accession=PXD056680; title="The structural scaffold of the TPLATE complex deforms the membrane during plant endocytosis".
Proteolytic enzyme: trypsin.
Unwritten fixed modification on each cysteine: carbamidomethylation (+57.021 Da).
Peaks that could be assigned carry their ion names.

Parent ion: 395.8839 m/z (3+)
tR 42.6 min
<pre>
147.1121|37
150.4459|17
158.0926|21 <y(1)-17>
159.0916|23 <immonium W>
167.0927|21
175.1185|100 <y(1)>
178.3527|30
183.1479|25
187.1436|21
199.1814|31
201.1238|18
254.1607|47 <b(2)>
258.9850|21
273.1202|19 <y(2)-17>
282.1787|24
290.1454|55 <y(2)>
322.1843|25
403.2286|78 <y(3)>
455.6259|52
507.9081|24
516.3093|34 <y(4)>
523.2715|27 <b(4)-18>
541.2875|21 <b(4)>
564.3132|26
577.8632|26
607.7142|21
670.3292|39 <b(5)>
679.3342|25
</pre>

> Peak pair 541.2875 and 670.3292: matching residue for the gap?
The interval measures 129.0417 and matches glutamate (E), residue mass 129.0426.

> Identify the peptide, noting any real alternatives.
1. RPWTELIDR - very high, 99%

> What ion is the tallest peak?
m/z 175.1185: y(1), the last residue (R), charge 1+.

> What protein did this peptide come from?
PRA1 family protein B1 (PRA1B1, Q9LYN0), residues 45 to 53 (not unique: other genes encoding it, 1).

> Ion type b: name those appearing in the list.
b2, b4 and b5.

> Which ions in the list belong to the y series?
y1, y2, y3 and y4.